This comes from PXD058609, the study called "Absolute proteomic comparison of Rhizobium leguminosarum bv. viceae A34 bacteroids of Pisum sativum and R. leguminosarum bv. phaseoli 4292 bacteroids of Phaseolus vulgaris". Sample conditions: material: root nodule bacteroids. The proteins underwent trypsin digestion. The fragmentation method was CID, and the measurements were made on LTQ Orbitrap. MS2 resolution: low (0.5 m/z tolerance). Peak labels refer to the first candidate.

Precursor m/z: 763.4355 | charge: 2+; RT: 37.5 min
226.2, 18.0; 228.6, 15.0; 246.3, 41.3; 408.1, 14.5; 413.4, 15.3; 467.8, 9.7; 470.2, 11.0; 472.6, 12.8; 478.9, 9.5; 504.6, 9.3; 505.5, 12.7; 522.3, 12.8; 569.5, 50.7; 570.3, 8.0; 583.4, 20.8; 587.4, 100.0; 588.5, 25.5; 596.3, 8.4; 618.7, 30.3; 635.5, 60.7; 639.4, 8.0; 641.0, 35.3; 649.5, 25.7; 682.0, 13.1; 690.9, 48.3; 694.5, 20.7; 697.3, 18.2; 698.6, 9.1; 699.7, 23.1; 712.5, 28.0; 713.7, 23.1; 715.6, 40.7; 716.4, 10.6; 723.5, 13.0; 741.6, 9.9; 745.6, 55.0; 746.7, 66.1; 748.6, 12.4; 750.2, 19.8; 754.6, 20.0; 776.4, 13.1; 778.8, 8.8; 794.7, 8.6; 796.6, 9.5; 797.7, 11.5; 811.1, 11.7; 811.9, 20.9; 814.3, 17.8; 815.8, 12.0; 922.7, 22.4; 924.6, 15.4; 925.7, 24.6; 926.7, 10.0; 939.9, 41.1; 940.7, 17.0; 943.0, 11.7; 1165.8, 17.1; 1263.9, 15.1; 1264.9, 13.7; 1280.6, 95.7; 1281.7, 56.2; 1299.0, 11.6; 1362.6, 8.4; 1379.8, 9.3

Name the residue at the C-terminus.
The residue is lysine (K).

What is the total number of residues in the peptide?
It has 13 residues.

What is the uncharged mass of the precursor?
By the relation M = (m/z − 1.00728) × 2, M is 1524.856 Da.

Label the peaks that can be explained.
* 587.4 = y5
* 246.3 = y2
* 939.9 = b8
* 715.6 = y6
* 641.0 = b11++
* 712.5 = b6
* 649.5 = y11++
* 588.5 = y5 iso1
* 922.7 = b8-NH3
* 694.5 = b6-H2O
* 754.6 = prec-H2O++
* 1165.8 = b10
* 940.7 = b8 iso1
* 924.6 = y8-H2O
* 1263.9 = b11-NH3
* 408.1 = y7++
* 1264.9 = b11-NH3 iso1
* 716.4 = y6 iso1
* 796.6 = y7-H2O
* 1379.8 = b12

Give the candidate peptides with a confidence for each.
VELNKQVKPEDVK
Confidence: 99%

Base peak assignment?
m/z 587.4, ion y5, the last 5 residues (PEDVK), charge 1+.

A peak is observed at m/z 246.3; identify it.
The signal at m/z 246.3 corresponds to y2, namely the last 2 residues (VK), charge 1+.

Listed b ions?
b6, b8, b10, b11 and b12.

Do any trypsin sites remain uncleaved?
It contains 1, located after K5.